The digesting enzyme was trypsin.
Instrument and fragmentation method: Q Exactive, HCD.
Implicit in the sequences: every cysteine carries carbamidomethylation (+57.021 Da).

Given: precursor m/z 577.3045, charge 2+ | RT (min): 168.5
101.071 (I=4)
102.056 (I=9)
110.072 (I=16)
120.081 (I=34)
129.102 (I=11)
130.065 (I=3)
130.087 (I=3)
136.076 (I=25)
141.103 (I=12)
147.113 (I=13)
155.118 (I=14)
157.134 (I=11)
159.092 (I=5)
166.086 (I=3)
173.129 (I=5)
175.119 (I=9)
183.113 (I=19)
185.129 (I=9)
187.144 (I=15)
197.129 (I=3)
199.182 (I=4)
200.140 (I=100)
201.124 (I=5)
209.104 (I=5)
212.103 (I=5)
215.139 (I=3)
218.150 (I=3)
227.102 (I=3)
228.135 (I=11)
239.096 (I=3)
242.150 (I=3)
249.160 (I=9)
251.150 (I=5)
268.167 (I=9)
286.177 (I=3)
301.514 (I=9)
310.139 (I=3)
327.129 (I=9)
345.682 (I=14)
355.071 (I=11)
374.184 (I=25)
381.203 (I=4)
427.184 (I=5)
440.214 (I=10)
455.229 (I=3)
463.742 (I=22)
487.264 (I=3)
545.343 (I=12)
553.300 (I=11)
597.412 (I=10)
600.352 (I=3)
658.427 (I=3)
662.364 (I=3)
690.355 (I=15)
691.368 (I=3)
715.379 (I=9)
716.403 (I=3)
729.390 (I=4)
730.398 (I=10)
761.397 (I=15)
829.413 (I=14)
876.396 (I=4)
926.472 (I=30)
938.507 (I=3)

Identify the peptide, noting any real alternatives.
  NLPNDLLHAF - 0.99

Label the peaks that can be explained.
- 166.086: y1
- 374.184: y3
- 487.264: y4
- 600.352: y5
- 715.379: y6
- 829.413: y7
- 926.472: y8
- 463.742: y8++
- 228.135: b2
- 455.229: y8-NH3++
- 200.140: a2
- 209.104: int. HA
- 212.103: int. PN
- 251.150: int. LH
- 327.129: int. PND
- 440.214: int. LPND
- 553.300: int. PNDLL
- 690.355: int. PNDLLH
- 110.072: imm. H
- 120.081: imm. F